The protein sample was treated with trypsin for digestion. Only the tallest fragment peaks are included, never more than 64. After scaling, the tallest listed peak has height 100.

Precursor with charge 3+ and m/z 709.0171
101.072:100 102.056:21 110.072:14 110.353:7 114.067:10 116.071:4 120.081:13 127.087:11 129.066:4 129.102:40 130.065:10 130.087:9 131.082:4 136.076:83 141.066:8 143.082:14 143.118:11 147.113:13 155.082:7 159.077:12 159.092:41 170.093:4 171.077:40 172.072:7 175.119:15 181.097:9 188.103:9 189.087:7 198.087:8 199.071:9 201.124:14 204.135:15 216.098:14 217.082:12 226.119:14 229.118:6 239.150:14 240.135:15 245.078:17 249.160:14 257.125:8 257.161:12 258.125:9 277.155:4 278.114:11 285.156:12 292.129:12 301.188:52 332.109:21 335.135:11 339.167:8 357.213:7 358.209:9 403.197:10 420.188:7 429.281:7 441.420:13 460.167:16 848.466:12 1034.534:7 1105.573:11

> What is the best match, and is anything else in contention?
- (+57.02)-ASEDIYNGLAWYQQKPGK, 0.85

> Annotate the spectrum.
{"a1": 101.072, "E immonium": 102.056, "int PG-28": 127.087, "b1": 129.066, "y1-18": 129.102, "y1-17": 130.087, "Y immonium": 136.076, "y1": 147.113, "int PG": 155.082, "W immonium": 159.092, "int NG": 172.072, "a2": 188.103, "int SE-28": 189.087, "b2-18": 198.087, "int SE-18": 199.071, "int DI-28": 201.124, "y2": 204.135, "b2": 216.098, "int SE": 217.082, "int DI": 229.118, "int ED": 245.078, "int IY-28": 249.160, "int QQ": 257.125, "int QK": 257.161, "int AW": 258.125, "int IY": 277.155, "int YN": 278.114, "int NGL": 285.156, "int YQ": 292.129, "y3": 301.188, "int SED": 332.109, "int YNG": 335.135, "int YQQ": 420.188, "y4": 429.281, "b4": 460.167, "y7": 848.466, "y8": 1034.534, "y9": 1105.573}

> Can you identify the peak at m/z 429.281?
The annotation at m/z 429.281 is y4, which stands for the last 4 residues (KPGK), charge 1+.

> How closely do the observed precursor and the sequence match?
Using the theoretical m/z of 709.0165, one obtains an error of +0.9 ppm.

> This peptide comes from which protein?
RCG53362 (rCG_53362, A6KMZ5), residues 45 to 62; it is shared, with other genes numbering 2.

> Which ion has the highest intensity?
That's a1 at m/z 101.072, in other words the first residue (A), charge 1+, minus CO.